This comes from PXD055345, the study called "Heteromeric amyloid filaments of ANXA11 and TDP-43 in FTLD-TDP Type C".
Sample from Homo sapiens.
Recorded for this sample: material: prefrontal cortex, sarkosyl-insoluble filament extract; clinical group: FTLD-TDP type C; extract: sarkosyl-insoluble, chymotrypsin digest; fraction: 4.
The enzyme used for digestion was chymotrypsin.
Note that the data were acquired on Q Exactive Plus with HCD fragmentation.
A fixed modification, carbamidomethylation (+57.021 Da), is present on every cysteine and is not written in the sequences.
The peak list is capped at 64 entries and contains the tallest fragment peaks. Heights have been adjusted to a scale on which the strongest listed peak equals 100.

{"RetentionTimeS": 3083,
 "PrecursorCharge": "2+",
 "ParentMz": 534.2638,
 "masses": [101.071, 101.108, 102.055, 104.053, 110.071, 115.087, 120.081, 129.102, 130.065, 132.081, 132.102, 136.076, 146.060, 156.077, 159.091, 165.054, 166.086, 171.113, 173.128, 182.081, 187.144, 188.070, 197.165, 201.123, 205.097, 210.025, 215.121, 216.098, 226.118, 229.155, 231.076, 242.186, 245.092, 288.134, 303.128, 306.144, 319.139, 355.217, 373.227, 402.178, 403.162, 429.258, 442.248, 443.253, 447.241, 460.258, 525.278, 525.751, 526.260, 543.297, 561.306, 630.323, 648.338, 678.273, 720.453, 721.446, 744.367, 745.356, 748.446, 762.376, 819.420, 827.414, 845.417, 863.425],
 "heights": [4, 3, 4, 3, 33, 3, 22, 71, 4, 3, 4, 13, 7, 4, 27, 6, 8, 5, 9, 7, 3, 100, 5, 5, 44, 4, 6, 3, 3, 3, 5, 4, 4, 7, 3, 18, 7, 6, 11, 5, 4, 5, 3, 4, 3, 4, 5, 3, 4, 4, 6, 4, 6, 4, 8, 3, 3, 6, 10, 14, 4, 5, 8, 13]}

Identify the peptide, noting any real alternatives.
KLMSTSNTW
Chance of being right: 99%
Could also be: none

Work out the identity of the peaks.
- 205.097: y1+
- 306.144: y2+
- 242.186: b2+
- 373.227: b3+
- 460.258: b4+
- 561.306: b5+
- 648.338: b6+
- 762.376: b7+
- 863.425: b8+
- 288.134: y2-H2O+
- 402.178: y3-H2O+
- 403.162: y3-NH3+
- 678.273: y6-NH3+
- 355.217: b3-H2O+
- 442.248: b4-H2O+
- 543.297: b5-H2O+
- 630.323: b6-H2O+
- 744.367: b7-H2O+
- 745.356: b7-NH3+
- 845.417: b8-H2O+
- 101.108: a1+
- 525.751: precursor-NH3++
- 303.128: int TSN
- 104.053: imm M
- 159.091: imm W

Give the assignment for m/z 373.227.
m/z: 373.227 | Ion: b3+ | Description: the first 3 residues (KLM), charge 1+